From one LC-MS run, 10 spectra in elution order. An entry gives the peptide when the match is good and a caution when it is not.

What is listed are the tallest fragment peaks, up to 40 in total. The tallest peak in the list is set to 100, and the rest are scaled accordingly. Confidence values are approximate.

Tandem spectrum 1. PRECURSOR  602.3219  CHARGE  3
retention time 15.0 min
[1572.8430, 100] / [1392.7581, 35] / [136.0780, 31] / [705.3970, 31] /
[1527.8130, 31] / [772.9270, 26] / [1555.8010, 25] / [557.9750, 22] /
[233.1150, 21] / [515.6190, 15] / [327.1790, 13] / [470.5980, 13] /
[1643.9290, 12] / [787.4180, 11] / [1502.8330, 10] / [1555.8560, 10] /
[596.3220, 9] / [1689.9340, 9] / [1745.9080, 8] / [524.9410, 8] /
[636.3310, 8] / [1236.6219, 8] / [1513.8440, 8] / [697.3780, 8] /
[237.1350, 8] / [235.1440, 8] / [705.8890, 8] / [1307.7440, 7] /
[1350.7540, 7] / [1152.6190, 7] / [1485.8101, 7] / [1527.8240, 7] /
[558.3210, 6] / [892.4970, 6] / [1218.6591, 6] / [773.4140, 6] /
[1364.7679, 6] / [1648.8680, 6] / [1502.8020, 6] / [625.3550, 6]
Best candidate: RPGRGEPRFISVGYVD (prob. 90%)
Precursor neutral mass: 1803.944 Da
What each peak is: 233.1150 [y2] | 1152.6190 [y10] | 1648.8680 [y15] | 327.1790 [b6++] | 705.3970 [b13++] | 1572.8430 [b14] | 237.1350 [b2-NH3] | 636.3310 [b6-NH3] | 1392.7581 [b13-NH3] | 1555.8010 [b14-NH3] | 596.3220 [parent-H2O+++] | 136.0780 [imm Y]

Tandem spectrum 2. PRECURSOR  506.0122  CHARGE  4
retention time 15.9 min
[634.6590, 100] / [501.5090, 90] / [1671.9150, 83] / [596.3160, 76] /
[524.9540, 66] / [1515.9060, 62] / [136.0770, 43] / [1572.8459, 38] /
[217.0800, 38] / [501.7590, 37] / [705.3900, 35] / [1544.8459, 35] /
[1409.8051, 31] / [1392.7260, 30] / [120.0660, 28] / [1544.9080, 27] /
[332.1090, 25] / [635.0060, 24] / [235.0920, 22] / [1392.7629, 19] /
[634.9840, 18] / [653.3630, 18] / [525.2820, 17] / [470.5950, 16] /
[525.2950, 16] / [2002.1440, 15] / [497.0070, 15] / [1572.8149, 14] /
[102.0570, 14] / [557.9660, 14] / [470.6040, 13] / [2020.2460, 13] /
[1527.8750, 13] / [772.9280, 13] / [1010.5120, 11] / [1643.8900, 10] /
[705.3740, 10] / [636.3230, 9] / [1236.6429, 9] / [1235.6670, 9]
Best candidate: RPGRGEPRFISVGYVDDT (prob. 90%)
Precursor neutral mass: 2020.020 Da
What each peak is: 120.0660 [y1] | 235.0920 [y2] | 636.3230 [y11++] | 705.3900 [b13++] | 470.5950 [b13+++] | 1572.8459 [b14] | 524.9540 [b14+++] | 1671.9150 [b15] | 557.9660 [b15+++] | 596.3160 [b16+++] | 634.6590 [b17+++] | 217.0800 [y2-H2O] | 332.1090 [y3-H2O] | 1235.6670 [b11-H2O] | 1236.6429 [b11-NH3] | 1392.7629 [b13-NH3] | 1544.8459 [a14] | 501.5090 [parent-H2O++++] | 501.7590 [parent-NH3++++] | 136.0770 [imm Y]

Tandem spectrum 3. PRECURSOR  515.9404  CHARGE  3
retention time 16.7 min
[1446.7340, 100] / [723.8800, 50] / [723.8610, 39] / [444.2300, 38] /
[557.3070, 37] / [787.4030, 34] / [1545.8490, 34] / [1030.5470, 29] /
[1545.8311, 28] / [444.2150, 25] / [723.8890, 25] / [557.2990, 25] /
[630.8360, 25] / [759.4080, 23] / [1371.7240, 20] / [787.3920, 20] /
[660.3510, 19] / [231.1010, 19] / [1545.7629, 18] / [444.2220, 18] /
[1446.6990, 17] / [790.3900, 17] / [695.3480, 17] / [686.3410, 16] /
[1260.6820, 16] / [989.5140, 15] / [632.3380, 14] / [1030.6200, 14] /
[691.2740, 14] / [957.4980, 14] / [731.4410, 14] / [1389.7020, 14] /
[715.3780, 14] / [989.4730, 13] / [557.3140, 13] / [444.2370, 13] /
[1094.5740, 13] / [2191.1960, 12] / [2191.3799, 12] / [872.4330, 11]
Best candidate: VGEFRAVTELGRPD (prob. 99%)
Precursor neutral mass: 1544.799 Da
What each peak is: 231.1010 [y2] | 444.2220 [y4] | 557.3070 [y5] | 686.3410 [y6] | 787.3920 [y7] | 957.4980 [y9] | 1260.6820 [y11] | 630.8360 [y11++] | 1389.7020 [y12] | 695.3480 [y12++] | 1446.7340 [y13] | 723.8610 [y13++] | 660.3510 [b6] | 759.4080 [b7] | 989.5140 [b9] | 1371.7240 [y12-H2O]

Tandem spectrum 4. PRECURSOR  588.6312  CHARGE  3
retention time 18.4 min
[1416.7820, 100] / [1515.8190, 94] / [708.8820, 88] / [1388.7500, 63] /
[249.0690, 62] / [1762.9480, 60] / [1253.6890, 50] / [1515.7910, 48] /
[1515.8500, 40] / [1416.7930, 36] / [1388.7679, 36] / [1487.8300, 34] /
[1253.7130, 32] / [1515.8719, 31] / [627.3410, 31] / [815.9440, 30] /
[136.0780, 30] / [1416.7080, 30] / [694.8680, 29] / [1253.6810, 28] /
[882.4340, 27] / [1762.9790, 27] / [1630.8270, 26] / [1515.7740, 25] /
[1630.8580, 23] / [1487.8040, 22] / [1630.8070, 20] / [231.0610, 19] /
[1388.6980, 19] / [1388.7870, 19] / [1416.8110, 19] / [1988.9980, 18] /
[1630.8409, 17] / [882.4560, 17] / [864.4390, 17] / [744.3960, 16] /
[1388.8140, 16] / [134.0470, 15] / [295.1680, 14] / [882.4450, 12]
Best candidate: PGRGEPRFISVGYVDD (prob. 90%)
Precursor neutral mass: 1762.872 Da
What each peak is: 134.0470 [y1] | 249.0690 [y2] | 1253.6810 [b12] | 627.3410 [b12++] | 708.8820 [b13++] | 1515.8190 [b14] | 1630.8270 [b15] | 231.0610 [y2-H2O] | 882.4450 [parent++] | 136.0780 [imm Y]

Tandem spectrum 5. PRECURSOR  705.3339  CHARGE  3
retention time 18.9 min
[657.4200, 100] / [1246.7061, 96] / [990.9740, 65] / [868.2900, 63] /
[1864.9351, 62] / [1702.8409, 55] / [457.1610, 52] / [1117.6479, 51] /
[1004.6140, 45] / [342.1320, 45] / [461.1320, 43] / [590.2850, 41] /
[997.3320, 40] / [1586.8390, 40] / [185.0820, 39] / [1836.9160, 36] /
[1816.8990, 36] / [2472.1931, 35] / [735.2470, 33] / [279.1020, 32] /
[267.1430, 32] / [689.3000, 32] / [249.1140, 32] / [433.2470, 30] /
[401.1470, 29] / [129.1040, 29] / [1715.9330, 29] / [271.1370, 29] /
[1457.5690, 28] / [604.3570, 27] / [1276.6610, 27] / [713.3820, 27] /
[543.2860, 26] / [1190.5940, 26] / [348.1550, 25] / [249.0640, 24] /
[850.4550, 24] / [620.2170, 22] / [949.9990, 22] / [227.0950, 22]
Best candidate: KKTVSIPSYIEPEDDYDD (prob. 90%)
Precursor neutral mass: 2112.980 Da
What each peak is: 868.2900 [y7] | 997.3320 [y8] | 1457.5690 [y12] | 129.1040 [b2++] | 657.4200 [b6] | 1117.6479 [b10] | 1246.7061 [b11] | 1702.8409 [b15] | 990.9740 [b17++] | 342.1320 [PED internal] | 348.1550 [PSY internal] | 590.2850 [PSYIE internal] | 620.2170 [PEDDY internal] | 735.2470 [PEDDYD internal]

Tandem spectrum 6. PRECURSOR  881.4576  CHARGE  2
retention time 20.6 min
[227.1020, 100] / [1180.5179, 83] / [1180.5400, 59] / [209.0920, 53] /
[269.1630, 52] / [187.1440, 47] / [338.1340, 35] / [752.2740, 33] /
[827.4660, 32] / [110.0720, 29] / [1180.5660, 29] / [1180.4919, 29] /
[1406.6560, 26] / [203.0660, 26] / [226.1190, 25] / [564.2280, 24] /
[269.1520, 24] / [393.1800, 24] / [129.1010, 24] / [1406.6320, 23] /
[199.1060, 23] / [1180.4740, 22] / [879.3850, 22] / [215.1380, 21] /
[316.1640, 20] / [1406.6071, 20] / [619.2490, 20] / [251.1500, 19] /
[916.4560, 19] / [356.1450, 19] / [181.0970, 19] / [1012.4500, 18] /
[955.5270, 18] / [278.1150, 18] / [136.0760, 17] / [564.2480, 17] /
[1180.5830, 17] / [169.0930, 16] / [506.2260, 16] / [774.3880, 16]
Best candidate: TLSDYNIQKESTLHL (prob. 90%)
Precursor neutral mass: 1760.901 Da
What each peak is: 269.1630 [y2] | 827.4660 [y7] | 955.5270 [y8] | 774.3880 [y13++] | 215.1380 [b2] | 251.1500 [y2-H2O] | 187.1440 [a2] | 506.2260 [DYNI internal] | 110.0720 [imm H] | 136.0760 [imm Y]

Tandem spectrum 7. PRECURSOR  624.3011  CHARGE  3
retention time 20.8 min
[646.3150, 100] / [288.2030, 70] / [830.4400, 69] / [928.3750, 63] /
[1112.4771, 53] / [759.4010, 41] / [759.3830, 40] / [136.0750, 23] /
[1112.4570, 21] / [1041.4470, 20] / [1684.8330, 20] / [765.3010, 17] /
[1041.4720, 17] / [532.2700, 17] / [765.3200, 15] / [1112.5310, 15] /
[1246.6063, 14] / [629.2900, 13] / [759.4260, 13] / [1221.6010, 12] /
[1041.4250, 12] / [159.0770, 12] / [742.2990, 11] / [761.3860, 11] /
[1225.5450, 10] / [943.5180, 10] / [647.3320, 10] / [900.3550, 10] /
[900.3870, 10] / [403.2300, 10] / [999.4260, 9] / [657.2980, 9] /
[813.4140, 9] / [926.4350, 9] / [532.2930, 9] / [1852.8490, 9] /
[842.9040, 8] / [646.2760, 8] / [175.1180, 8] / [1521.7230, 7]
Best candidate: DAYDGKDYIALNEDLR (prob. 99%)
Precursor neutral mass: 1869.881 Da
What each peak is: 175.1180 [y1] | 288.2030 [y2] | 403.2300 [y3] | 532.2700 [y4] | 646.3150 [y5] | 759.4010 [y6] | 830.4400 [y7] | 943.5180 [y8] | 1221.6010 [y10] | 761.3860 [y13++] | 1684.8330 [y14] | 842.9040 [y14++] | 765.3010 [b7] | 928.3750 [b8] | 1041.4470 [b9] | 1112.4771 [b10] | 629.2900 [y5-NH3] | 813.4140 [y7-NH3] | 159.0770 [a2] | 136.0750 [imm Y]

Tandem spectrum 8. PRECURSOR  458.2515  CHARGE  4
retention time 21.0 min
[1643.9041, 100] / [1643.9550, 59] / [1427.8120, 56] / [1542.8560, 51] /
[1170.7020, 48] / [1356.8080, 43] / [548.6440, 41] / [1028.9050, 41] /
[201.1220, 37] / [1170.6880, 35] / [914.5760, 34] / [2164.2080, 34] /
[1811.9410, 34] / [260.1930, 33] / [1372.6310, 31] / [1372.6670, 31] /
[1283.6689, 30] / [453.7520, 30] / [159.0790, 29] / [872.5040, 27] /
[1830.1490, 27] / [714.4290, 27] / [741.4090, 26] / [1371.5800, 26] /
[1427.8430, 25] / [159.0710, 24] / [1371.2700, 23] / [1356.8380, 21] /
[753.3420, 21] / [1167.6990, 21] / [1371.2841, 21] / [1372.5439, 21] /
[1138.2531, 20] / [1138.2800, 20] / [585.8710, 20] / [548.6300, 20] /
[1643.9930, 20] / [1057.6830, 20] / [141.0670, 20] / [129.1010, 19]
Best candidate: DATDAWGIKVERVEIK (prob. 90%)
Precursor neutral mass: 1828.977 Da
What each peak is: 260.1930 [y2] | 872.5040 [y7] | 1170.7020 [y10] | 585.8710 [y10++] | 1356.8080 [y11] | 1427.8430 [y12] | 714.4290 [y12++] | 1542.8560 [y13] | 1643.9041 [y14] | 548.6440 [y14+++] | 129.1010 [y1-H2O] | 159.0790 [a2] | 453.7520 [parent-H2O++++]

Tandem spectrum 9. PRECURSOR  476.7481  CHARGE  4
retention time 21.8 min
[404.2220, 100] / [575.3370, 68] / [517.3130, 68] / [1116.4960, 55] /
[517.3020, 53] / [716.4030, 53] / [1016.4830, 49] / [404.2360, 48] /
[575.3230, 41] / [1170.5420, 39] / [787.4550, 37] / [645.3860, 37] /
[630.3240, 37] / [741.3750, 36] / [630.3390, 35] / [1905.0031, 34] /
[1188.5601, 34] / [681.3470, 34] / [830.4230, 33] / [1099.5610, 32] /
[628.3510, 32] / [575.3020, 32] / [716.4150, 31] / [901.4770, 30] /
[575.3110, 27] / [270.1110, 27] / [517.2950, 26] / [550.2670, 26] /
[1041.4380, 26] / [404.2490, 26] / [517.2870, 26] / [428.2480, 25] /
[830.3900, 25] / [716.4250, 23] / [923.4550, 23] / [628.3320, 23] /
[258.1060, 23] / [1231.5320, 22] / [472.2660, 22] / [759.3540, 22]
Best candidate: DLRSWTAADTAAQITQR (prob. 90%)
Precursor neutral mass: 1902.963 Da
What each peak is: 404.2220 [y3] | 517.3130 [y4] | 716.4030 [y6] | 787.4550 [y7] | 830.4230 [b7] | 1016.4830 [b9] | 1188.5601 [b11] | 628.3320 [y5-NH3] | 741.3750 [b6-H2O] | 550.2670 [b10-H2O++] | 1170.5420 [b11-H2O]

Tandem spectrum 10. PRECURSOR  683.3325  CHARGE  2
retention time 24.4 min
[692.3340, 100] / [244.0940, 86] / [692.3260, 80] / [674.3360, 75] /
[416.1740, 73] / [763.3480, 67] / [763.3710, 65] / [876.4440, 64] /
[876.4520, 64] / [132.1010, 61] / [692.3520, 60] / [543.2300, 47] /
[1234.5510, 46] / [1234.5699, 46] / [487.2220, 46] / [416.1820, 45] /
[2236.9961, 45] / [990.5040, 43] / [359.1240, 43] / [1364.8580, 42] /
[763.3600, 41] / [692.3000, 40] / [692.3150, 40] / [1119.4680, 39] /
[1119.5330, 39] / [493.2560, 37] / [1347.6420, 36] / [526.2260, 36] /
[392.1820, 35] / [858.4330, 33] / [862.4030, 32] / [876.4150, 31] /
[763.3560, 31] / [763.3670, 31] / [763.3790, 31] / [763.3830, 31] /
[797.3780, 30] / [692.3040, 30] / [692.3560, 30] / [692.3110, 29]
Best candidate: DGKDYIALNEDL (prob. 50%); else DGKDYLALNEDL (prob. 50%)
Leucine and isoleucine cannot be told apart here.
Precursor neutral mass: 1364.650 Da
What each peak is under the best match: 132.1010 [y1] | 674.3360 [y6] | 416.1740 [b4] | 692.3260 [b6] | 763.3600 [b7] | 876.4440 [b8] | 990.5040 [b9] | 1119.5330 [b10] | 1234.5510 [b11] | 858.4330 [b8-H2O] | 392.1820 [DYI internal]

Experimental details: Sample from Homo sapiens. Conditions of this sample: run type: fraction series; strain: IHW09023; material: HLA-homozygous B lymphoblastoid cells; medium: RPMI with 15% fetal bovine serum and sodium pyruvate; extract: HLA-DQ-bound peptides (SPVL3 antibody affinity eluate); fraction: RP-HPLC fraction 21. Take into account that no protease digestion was applied to these peptides. What were the spectra measured on? TripleTOF 5600.